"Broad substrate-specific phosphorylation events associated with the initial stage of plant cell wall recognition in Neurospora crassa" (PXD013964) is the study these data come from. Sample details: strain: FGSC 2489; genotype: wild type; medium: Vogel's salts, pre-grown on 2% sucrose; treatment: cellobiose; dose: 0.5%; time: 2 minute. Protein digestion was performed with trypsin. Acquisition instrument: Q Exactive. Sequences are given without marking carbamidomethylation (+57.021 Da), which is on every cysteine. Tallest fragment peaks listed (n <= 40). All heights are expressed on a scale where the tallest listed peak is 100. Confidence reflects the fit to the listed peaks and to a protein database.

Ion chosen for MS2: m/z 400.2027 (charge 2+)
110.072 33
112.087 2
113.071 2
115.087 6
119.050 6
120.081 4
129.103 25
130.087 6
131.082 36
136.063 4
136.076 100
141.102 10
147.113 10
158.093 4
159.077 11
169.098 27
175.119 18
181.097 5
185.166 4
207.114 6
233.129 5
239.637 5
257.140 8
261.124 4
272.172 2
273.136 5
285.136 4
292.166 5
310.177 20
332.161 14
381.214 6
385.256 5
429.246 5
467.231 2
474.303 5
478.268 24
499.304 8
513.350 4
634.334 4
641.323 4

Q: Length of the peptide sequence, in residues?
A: Residues: 7.

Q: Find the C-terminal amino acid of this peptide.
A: Lysine, symbol K.

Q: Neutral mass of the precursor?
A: 798.391 Da, found by subtracting 1.00728 from the m/z and multiplying the difference by 2.

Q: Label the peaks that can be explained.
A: 147.113 (y1 +K), 310.177 (y2 +Y), 381.214 (y3 +A), 478.268 (y4 +P), 239.637 (y4++), 159.077 (b2 +SA), 129.103 (y1-H2O), 130.087 (y1-NH3), 292.166 (y2-H2O), 131.082 (a2), 141.102 (PA-CO internal), 169.098 (PA internal), 233.129 (YP-CO internal), 261.124 (YP internal), 332.161 (AYP internal), 136.076 (imm(Y))

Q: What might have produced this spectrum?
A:
#1 SAYPAYK | 99%

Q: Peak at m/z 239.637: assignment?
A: The ion y4++ accounts for m/z 239.637: the last 4 residues (PAYK), charge 2+.

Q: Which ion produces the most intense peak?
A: m/z 136.076 is labelled imm(Y), which refers to the immonium ion of tyrosine.

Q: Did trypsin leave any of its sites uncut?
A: Missed cleavages: none.

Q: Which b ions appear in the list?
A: b2.